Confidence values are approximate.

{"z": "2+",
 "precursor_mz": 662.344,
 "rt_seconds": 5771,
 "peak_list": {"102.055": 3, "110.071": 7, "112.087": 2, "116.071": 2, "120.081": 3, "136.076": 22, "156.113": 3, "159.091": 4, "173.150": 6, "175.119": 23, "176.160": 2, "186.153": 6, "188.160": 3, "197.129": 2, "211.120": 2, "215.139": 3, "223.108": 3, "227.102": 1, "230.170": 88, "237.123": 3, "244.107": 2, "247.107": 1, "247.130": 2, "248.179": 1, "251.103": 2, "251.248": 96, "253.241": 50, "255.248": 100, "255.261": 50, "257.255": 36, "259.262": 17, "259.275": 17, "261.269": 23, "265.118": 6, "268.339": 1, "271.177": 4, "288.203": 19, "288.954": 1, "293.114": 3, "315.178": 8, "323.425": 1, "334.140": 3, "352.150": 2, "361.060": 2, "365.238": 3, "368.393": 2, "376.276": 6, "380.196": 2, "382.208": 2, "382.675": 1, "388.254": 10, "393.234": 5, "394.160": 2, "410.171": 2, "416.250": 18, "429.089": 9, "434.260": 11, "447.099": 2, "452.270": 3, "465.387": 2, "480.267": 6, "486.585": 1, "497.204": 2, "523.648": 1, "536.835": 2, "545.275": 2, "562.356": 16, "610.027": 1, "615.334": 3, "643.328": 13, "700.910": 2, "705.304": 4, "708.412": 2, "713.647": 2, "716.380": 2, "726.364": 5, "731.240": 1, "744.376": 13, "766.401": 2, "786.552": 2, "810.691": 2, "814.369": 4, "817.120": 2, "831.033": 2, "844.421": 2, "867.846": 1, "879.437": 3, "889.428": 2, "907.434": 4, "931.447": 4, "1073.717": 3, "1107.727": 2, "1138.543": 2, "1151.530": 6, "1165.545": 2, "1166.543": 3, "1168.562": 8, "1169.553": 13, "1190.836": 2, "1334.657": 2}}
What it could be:
- [+229.1629]-YSYTYELR, firm, 99%
Formula: C59[13C]4H91N12[15N]O18; Calculated mass: 1322.6710 Da; Intensity explained: 26%; Neutral mass: 1322.673 Da; Order not shown by the fragments: none
Fragment matches:
| m/z | ion |
|---|---|
| 175.119 | y1+ |
| 288.203 | y2+ |
| 844.421 | y6+ |
| 931.447 | y7+ |
| 393.234 | b1+ |
| 480.267 | b2+ |
| 643.328 | b3+ |
| 744.376 | b4+ |
| 907.434 | b5+ |
| 271.177 | y2-NH3+ |
| 726.364 | b4-H2O+ |
| 889.428 | b5-H2O+ |
| 365.238 | a1+ |
| 452.270 | a2+ |
| 615.334 | a3+ |
| 716.380 | a4+ |
| 102.055 | imm. E |
| 112.087 | imm. R-NH3 |
| 136.076 | imm. Y |
| 230.170 | intact tag |

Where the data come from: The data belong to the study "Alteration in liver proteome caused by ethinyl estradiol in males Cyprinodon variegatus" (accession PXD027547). Organism of origin: Cyprinodon variegatus. Conditions of this sample: run type: fraction series; material: liver; sex: male; TMT mix: 5 ethinyl estradiol 100 ng/L pools and 5 solvent control (DMSO) pools; time: 7 days exposure. Digestion protease: trypsin. MS used: LTQ Orbitrap Elite.